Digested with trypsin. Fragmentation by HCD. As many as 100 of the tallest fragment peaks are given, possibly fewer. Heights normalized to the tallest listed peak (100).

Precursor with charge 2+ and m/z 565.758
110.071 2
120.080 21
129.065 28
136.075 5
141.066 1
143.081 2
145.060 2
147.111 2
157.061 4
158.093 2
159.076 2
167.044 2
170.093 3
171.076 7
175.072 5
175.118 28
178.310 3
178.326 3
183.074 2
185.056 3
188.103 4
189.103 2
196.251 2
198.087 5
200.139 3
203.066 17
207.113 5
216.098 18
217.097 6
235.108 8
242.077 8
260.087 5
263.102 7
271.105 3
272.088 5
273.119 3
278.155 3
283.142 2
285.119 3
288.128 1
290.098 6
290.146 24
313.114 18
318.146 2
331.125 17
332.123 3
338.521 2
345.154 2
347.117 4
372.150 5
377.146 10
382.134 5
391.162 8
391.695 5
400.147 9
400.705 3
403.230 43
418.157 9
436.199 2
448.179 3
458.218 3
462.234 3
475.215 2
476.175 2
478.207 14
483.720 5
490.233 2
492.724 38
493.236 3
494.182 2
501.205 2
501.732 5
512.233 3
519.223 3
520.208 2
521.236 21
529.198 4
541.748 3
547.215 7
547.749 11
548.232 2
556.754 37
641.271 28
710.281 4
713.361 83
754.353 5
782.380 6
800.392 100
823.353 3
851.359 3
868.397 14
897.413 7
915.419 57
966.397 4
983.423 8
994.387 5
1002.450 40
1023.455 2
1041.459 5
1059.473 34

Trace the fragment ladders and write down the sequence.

With a charge of 2+, the precursor at m/z 565.758 amounts to 1129.501 Da as a neutral molecule.

From a start of water plus a proton (19.018), the y ions read from the C-terminal end:
y1 175.118: +156.100 = R
y2 290.146: +115.028 = D
y3 403.230: +113.084 = L/I
y5 713.361: +310.131 = maybe F + Y; order not shown
y6 800.392: +87.031 = S
y7 915.419: +115.027 = D
y8 1002.450: +87.031 = S
y9 1059.473: +57.023 = G
Between the last y ion and the whole peptide (MH+): 71.04 = A

b series | from N-terminus | start H+ (1.007):
b ion 129.065: +128.058 = maybe Q, or A + G; order not shown
b ion 216.098: +87.033 = S
b ion 331.125: +115.027 = D
b ion 418.157: +87.032 = S

Together the steps give AGSDS<310.131>LDR, with each open stretch written as its mass. L = Leu or Ile.

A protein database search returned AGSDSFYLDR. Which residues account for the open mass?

FY weighs 310.132, for the gap of 310.131.
Peptide mass: 1129.504 Da (calculated).

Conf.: very high, 99%
Annotated peaks:
m/z 120.08: imm F
m/z 129.07: b2
m/z 136.08: imm Y
m/z 145.06: int(GS)
m/z 158.09: y1-NH3
m/z 175.07: int(SD-CO)
m/z 175.12: y1
m/z 185.06: int(SD-H2O)
m/z 188.10: a3
m/z 198.09: b3-H2O
m/z 203.07: int(SD)
m/z 207.11: int(SF-CO)
m/z 216.10: b3
m/z 217.10: int(SF-H2O)
m/z 235.11: int(SF)
m/z 242.08: int(GSD-H2O)
m/z 260.09: int(GSD)
m/z 272.09: int(SDS-H2O)
m/z 273.12: y2-NH3
m/z 290.10: int(SDS)
m/z 290.15: y2
m/z 313.11: b4-H2O
m/z 331.13: b4
m/z 347.12: int(GSDS)
m/z 391.70: y6-H2O++
m/z 400.15: b5-H2O
m/z 403.23: y3
m/z 418.16: b5
m/z 458.22: y7++
m/z 492.72: y8-H2O++
m/z 501.73: y8++
m/z 521.24: y9-H2O++
m/z 547.22: b6-H2O
m/z 556.75: prec-H2O++
m/z 710.28: b7-H2O
m/z 713.36: y5
m/z 782.38: y6-H2O
m/z 800.39: y6
m/z 897.41: y7-H2O
m/z 915.42: y7
m/z 1002.45: y8
m/z 1041.46: y9-H2O
m/z 1059.47: y9